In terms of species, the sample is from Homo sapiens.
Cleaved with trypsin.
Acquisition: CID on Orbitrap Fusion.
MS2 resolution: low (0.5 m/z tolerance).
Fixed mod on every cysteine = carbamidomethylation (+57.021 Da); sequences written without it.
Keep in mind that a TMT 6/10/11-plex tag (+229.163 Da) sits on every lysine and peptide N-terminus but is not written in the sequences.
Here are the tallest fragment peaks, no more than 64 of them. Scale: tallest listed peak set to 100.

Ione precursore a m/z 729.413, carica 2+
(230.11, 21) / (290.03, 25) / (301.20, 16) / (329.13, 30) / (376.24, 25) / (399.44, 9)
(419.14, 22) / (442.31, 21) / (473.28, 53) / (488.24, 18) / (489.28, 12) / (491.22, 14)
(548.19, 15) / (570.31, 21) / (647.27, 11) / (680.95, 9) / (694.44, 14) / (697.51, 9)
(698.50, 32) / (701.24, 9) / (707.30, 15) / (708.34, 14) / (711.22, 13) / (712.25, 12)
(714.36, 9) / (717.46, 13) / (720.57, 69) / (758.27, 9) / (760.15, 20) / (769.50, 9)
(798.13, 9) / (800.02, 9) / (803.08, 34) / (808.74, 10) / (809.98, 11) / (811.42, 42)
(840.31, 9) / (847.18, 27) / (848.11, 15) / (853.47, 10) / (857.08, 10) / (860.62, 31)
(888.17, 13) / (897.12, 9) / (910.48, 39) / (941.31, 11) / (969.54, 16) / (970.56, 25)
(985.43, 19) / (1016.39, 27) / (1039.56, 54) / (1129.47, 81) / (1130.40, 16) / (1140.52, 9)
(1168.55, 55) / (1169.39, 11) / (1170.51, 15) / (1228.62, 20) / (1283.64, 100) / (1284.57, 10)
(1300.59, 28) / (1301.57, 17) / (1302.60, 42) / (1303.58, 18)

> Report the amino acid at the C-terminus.
Arginine (R)

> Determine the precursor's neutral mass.
From (m/z − 1.00728) × 2 we get 1456.811 Da.

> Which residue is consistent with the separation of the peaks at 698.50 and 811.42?
That is a gap of 112.92, so it matches leucine or isoleucine (L/I) (residue mass 113.08).

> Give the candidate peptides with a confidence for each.
1) VLQQLVEEDR (prob. 99%)

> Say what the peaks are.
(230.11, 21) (?) / (290.03, 25) (y2) / (301.20, 16) (a1) / (329.13, 30) (b1) / (376.24, 25) (?) / (399.44, 9) (?)
(419.14, 22) (y3) / (442.31, 21) (b2) / (473.28, 53) (?) / (488.24, 18) (?) / (489.28, 12) (?) / (491.22, 14) (?)
(548.19, 15) (y4) / (570.31, 21) (b3) / (647.27, 11) (y5) / (680.95, 9) (?) / (694.44, 14) (?) / (697.51, 9) (?)
(698.50, 32) (b4) / (701.24, 9) (?) / (707.30, 15) (?) / (708.34, 14) (?) / (711.22, 13) (?) / (712.25, 12) (?)
(714.36, 9) (?) / (717.46, 13) (?) / (720.57, 69) (precursor-18^2) / (758.27, 9) (?) / (760.15, 20) (y6) / (769.50, 9) (?)
(798.13, 9) (?) / (800.02, 9) (?) / (803.08, 34) (?) / (808.74, 10) (?) / (809.98, 11) (?) / (811.42, 42) (b5)
(840.31, 9) (?) / (847.18, 27) (?) / (848.11, 15) (?) / (853.47, 10) (?) / (857.08, 10) (?) / (860.62, 31) (?)
(888.17, 13) (?) / (897.12, 9) (?) / (910.48, 39) (b6) / (941.31, 11) (?) / (969.54, 16) (?) / (970.56, 25) (?)
(985.43, 19) (?) / (1016.39, 27) (y8) / (1039.56, 54) (b7) / (1129.47, 81) (y9) / (1130.40, 16) (y9 isotope) / (1140.52, 9) (?)
(1168.55, 55) (b8) / (1169.39, 11) (b8 isotope) / (1170.51, 15) (?) / (1228.62, 20) (?) / (1283.64, 100) (b9) / (1284.57, 10) (b9 isotope)
(1300.59, 28) (?) / (1301.57, 17) (?) / (1302.60, 42) (?) / (1303.58, 18) (?)

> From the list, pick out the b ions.
b1, b2, b3, b4, b5, b6, b7, b8 and b9.

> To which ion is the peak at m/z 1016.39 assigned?
m/z 1016.39 is due to y8, that is, the last 8 residues (QQLVEEDR), charge 1+.